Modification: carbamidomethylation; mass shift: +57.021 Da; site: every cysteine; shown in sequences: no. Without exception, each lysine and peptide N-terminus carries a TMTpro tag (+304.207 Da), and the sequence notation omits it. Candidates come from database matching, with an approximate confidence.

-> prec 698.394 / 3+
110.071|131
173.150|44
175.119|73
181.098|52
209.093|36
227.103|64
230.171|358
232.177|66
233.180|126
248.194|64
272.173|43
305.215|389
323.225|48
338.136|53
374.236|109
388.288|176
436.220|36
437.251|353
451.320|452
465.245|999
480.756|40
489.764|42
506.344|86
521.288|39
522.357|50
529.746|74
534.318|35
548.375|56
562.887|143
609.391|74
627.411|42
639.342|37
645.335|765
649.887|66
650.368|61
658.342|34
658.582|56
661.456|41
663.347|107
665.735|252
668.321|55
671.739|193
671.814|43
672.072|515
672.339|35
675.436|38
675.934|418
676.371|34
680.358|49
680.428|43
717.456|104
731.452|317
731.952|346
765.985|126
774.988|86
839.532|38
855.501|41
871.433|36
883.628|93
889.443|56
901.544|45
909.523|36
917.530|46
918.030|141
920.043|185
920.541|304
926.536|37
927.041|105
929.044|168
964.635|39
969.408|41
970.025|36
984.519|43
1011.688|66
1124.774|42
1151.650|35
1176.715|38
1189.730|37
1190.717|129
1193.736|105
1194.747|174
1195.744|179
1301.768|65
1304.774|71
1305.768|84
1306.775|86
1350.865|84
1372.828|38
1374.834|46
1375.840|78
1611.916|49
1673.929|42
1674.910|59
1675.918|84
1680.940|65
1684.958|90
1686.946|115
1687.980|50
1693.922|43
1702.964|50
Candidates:
1) CPT(ph)PEIQKK (99%)
Molecular formula: C71[13C]21H157N16[15N]6O27PS
Theoretical neutral mass: 2092.1573 Da
Matched intensity: 39%
Backbone bonds with an ion: 7 of 8
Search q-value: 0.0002
Protein match: Ubiquitin carboxyl-terminal hydrolase 8 (USP8, P40818)
Protein positions: 575-583
Precursor neutral mass: 2092.160 Da
Order not fixed by the main ion series: P2-T3
Ion assignments: 305.215: tag ion, 437.251: a1, 451.320: y1, 465.245: b1, 506.344: y3²⁺, 562.887: y4²⁺, 627.411: y5²⁺, 645.335: b3-H3PO4, 665.735: precursor-H3PO4³⁺, 675.934: y6²⁺, 717.456: y7-H3PO4²⁺, 765.985: y8-H3PO4²⁺, 871.433: b5-H3PO4, 883.628: y2, 969.408: b5, 984.519: b6-H3PO4, 1011.688: y3, 1124.774: y4, 1350.865: y6, 1611.916: y8-NH3

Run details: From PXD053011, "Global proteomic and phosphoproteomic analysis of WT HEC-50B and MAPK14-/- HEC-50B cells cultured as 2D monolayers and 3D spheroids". The sample derives from Homo sapiens. Recorded for this sample: strain: HEC-50B; material: cells; time: 12 days culture; extract: phosphopeptides (Fe-NTA enrichment); mixed conditions: wild type and MAPK14 knockout, 2D monolayer and 3D spheroid; fraction: 3. Protease for the digest: trypsin. Which instrument and fragmentation? Orbitrap Exploris 480 and HCD.